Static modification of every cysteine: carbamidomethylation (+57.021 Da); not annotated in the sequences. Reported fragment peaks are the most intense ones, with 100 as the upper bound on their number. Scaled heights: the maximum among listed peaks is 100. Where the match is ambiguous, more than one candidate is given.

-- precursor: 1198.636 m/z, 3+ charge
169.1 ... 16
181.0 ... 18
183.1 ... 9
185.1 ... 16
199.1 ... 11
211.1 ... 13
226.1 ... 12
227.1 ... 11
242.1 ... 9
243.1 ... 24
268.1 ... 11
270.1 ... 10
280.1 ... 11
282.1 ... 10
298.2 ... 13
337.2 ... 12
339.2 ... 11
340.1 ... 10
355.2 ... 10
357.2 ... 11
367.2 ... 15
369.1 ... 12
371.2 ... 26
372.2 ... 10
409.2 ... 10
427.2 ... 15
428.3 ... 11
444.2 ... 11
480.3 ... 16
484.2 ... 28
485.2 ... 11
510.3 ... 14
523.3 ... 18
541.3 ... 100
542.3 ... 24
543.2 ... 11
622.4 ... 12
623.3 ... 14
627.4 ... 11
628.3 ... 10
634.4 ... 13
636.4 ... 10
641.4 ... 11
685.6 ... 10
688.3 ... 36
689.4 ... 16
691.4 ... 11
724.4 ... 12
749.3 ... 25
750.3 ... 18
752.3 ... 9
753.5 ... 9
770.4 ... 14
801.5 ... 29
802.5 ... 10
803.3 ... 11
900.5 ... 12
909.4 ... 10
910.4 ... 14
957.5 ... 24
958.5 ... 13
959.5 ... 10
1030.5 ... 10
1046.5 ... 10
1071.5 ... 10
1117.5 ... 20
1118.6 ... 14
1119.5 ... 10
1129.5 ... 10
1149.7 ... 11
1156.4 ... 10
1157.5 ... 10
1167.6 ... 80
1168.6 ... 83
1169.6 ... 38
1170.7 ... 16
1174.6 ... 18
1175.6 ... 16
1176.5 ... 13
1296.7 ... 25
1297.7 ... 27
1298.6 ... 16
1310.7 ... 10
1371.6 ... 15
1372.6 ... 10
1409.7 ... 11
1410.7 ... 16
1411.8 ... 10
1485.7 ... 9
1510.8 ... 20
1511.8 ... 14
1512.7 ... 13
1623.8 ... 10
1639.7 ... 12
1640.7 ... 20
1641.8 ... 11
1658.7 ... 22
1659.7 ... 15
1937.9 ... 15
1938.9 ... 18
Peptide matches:
#1 NQQLK(+8)EPEAAGPVGTEPTVETLEPLGVLFPSTTK(+8) 99%
Modified residues: a heavy SILAC label on K5 and a heavy SILAC label on K34 | Theoretical neutral mass: 3592.8847 Da | Observed mass: 3592.886 Da
Fragment matches:
y5	541.3
y11	1167.6
y6	688.3
y7	801.5
b4	484.2
b3	371.2
y12	1296.7
b6	749.3
y9	957.5
y5 isotope	542.3
b2	243.1
y14	1510.8
b16-NH3	1640.7
b10	1117.5
b11	1174.6
y5-H2O	523.3
y6 isotope	689.4
b11 isotope	1175.6
y4-NH3	427.2
b10 isotope	1118.6
y14 isotope	1511.8
y9 isotope	958.5
y8	900.5
b2-NH3	226.1
y13	1409.7
y4	444.2
y3	357.2
b16-NH3 isotope	1641.8
b4 isotope	485.2
y3-H2O	339.2
b22++ or y11-H2O	1149.7
y7 isotope	802.5
b9	1046.5
b12++	636.4

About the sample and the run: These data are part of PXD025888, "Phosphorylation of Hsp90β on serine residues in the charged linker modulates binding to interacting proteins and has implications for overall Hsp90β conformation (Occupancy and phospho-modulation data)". Taxonomy: Homo sapiens. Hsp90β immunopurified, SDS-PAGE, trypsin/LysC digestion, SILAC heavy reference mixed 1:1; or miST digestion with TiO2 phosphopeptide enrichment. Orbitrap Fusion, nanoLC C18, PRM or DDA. These spectra were measured on Orbitrap Fusion. Low-resolution MS/MS; allow 0.5 m/z on fragment masses.